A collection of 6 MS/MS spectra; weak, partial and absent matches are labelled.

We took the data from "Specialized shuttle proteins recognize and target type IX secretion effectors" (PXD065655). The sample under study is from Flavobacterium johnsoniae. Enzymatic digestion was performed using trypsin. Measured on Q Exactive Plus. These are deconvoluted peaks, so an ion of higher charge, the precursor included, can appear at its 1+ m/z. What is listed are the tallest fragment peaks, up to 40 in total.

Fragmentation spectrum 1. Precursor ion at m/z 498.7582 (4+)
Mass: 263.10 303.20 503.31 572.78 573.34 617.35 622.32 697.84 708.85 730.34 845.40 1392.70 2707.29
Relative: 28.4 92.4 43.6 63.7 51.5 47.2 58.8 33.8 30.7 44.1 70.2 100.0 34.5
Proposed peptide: NILEKTSTFLGYYEWK (confidence 0.50)
Peaks accounted for: [(845.40, "y6"), (697.84, "y11^2")]

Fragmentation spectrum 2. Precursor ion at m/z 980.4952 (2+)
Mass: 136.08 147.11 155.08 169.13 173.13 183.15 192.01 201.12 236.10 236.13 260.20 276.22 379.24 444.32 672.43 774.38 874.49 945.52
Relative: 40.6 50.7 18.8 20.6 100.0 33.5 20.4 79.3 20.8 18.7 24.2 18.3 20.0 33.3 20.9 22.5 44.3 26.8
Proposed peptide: TVVNDNSENLSDEVLALK (confidence 0.90)
Theoretical neutral mass: 1958.9797 Da; Backbone bonds with an ion: 6 of 17; Organism: Flavobacterium johnsoniae
Peaks accounted for: [(147.11, "y1"), (260.20, "y2"), (444.32, "y4"), (672.43, "y6"), (874.49, "y8"), (201.12, "b2"), (173.13, "a2")]

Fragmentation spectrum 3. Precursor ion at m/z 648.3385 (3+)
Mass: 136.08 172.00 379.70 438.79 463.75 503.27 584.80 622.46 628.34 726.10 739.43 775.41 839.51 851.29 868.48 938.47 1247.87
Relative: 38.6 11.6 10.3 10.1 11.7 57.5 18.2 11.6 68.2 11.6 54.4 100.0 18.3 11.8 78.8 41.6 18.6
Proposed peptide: unidentified

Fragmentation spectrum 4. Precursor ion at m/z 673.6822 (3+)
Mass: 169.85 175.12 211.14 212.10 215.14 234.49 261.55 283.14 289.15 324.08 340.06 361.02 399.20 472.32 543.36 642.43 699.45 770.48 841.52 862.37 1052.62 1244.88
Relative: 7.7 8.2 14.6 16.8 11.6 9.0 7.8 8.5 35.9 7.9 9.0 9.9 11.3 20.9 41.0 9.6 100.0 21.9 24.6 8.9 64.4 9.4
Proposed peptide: unidentified

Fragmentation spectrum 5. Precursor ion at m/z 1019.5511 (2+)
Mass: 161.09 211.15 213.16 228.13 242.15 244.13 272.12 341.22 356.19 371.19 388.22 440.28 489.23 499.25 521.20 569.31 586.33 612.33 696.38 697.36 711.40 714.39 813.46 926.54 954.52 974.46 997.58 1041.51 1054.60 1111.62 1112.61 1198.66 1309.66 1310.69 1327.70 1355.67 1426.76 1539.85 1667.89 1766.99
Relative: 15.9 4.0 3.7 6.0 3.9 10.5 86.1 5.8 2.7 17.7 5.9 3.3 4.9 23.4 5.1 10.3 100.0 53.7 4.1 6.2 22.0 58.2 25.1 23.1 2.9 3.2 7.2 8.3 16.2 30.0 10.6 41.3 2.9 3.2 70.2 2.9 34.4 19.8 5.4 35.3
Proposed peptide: no peptide assigned

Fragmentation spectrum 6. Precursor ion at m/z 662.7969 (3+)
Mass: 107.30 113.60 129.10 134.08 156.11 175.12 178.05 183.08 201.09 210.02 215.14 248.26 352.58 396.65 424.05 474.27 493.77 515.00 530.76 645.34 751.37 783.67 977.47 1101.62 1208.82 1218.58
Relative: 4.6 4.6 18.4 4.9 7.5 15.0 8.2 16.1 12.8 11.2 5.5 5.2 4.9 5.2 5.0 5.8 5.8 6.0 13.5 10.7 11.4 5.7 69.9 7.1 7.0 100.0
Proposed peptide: unidentified